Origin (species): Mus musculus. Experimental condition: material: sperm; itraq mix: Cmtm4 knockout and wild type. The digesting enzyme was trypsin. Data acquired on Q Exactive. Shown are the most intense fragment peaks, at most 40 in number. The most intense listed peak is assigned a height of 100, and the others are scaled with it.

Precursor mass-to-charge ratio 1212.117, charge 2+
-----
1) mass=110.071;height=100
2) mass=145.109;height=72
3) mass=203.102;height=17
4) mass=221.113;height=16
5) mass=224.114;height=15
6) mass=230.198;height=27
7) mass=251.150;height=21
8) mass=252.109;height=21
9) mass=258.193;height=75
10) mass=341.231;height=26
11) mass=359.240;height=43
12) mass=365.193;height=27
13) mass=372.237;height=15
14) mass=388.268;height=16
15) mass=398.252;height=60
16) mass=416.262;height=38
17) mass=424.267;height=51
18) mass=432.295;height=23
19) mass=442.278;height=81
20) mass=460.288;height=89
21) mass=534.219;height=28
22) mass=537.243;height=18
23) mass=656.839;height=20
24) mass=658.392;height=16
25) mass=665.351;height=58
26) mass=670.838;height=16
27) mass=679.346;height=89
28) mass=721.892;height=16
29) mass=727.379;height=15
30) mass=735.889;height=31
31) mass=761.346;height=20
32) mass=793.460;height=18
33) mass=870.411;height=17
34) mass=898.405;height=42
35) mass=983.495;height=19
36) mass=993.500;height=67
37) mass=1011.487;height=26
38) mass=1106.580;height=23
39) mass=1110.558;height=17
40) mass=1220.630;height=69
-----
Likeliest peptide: [+144.1021]-LTTPTYGDLNHLVSATMSGVTT
Confidence: 90%
Modifications: an iTRAQ 4-plex tag on the N-terminus
Matched intensity: 69%
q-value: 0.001
Precursor neutral mass: 2422.219 Da
Peptide ends: one end was not made by the enzyme
Residues the ladder does not order: P4-T5, Y6-D8, V13-V20
Peak annotations: 110.071 immonium H, 145.109 whole tag, 203.102 y2-H2O, 221.113 y2, 224.114 int(NH-CO), 230.198 a1, 251.150 int(HL), 252.109 int(NH), 258.193 b1, 341.231 b2-H2O, 359.240 b2, 365.193 int(LNH), 432.295 a3, 442.278 b3-H2O, 460.288 b3, 534.219 int(PTYGD), 658.392 b5, 670.838 b11-NH3++, 679.346 b11++, 727.379 b12-NH3++, 735.889 b12++, 993.500 b8, 1106.580 b9, 1220.630 b10